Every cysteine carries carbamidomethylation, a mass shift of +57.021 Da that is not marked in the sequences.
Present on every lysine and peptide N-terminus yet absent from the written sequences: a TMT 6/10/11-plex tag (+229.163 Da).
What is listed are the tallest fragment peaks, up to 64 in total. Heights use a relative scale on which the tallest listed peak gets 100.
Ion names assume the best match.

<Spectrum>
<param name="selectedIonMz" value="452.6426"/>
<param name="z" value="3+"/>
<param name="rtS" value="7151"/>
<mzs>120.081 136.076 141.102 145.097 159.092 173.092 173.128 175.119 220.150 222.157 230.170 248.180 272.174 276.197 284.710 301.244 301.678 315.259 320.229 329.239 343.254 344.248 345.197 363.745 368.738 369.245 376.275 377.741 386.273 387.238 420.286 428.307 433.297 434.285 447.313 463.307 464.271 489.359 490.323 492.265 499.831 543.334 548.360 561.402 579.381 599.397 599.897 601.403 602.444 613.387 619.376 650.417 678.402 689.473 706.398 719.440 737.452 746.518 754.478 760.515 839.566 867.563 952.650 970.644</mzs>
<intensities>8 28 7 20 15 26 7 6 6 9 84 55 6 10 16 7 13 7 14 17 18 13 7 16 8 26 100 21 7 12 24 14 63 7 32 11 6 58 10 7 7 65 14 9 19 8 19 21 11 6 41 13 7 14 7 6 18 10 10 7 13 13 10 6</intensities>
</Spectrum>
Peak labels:
376.275 → y1
489.359 → y2
602.444 → y3
689.473 → y4
760.515 → y5
970.644 → y7
386.273 → b1
754.478 → b5
377.741 → b5²⁺
867.563 → b6
434.285 → b6²⁺
952.650 → y7-H2O
579.381 → b3-NH3
650.417 → b4-NH3
737.452 → b5-NH3
368.738 → b5-H2O²⁺
839.566 → a6
230.170 → intact tag
Leading candidate: RPLASIIK, probability 99%
Mods: only the fixed ones
Precursor error: -0.5 ppm
Intensity explained: 36%
Cleavages seen: 6 of 7
Source protein: Engulfment and cell motility protein 2 (ELMO2, Q96JJ3)
Taxon: Homo sapiens
Residues whose order the peaks leave open: P2-L3

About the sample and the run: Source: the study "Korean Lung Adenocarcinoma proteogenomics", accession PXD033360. The material is from Homo sapiens. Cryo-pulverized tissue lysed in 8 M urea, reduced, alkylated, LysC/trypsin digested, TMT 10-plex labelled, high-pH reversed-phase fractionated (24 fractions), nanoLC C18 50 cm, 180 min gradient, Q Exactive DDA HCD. Recorded for this sample: material: lung tissue; clinical group: never-smoker lung adenocarcinoma without EGFR or ALK alteration; extract: tryptic peptides, high-pH reversed-phase fraction, global proteome; fraction: 1. Cleaved with trypsin. Precursors were fragmented using HCD; instrument: Q Exactive.